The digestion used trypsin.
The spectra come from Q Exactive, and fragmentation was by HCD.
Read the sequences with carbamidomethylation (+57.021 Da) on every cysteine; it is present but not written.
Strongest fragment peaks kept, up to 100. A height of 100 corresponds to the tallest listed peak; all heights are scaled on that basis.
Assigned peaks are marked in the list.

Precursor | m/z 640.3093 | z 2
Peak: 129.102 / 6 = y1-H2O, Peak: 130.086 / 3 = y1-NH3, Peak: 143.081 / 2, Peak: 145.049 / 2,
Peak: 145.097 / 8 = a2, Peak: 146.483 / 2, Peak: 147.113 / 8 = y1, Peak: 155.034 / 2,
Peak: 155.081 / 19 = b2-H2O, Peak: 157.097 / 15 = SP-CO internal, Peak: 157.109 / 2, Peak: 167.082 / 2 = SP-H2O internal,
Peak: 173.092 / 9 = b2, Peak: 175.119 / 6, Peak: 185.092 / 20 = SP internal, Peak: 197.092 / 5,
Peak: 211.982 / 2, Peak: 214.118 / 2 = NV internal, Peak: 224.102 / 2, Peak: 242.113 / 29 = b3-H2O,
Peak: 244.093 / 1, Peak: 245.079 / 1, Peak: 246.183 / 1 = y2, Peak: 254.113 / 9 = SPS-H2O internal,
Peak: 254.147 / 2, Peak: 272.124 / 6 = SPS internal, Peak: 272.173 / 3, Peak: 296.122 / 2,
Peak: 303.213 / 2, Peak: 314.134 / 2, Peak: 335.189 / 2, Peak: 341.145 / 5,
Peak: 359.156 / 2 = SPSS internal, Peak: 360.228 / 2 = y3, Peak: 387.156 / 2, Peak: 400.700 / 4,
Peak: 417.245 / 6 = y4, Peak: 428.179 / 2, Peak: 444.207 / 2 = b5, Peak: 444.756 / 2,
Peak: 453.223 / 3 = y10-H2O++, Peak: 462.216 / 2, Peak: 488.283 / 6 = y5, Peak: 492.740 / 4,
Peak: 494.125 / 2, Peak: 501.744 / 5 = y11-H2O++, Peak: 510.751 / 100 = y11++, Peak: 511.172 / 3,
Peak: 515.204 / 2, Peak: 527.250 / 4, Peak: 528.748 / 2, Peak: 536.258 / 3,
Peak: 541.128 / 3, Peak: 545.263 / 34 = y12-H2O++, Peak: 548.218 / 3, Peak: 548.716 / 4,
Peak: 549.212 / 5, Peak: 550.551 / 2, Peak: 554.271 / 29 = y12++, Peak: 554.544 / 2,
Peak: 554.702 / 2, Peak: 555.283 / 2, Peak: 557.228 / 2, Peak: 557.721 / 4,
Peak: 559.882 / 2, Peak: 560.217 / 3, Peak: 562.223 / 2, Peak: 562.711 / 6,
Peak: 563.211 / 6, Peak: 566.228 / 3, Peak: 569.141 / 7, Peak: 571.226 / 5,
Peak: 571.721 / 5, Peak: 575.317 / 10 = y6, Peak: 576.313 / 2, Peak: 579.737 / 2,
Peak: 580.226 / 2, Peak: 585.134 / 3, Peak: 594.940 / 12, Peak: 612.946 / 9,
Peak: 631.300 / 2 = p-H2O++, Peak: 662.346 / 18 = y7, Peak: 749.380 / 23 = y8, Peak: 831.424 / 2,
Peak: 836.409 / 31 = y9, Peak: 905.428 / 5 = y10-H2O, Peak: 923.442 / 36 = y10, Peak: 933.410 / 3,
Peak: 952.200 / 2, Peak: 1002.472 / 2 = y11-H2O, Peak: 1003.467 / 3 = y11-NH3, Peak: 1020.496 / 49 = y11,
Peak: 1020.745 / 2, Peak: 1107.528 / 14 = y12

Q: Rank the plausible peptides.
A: ATSPSSSSSAGNVK
Posterior probability: 99%

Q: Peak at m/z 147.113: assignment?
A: m/z 147.113 is y1: the last residue (K), charge 1+.

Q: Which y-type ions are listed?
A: y1, y2, y3, y4, y5, y6, y7, y8, y9, y10, y11 and y12.

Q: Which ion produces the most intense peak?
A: The peak at m/z 510.751 is assigned to y11++, which represents the last 11 residues (PSSSSSAGNVK), charge 2+.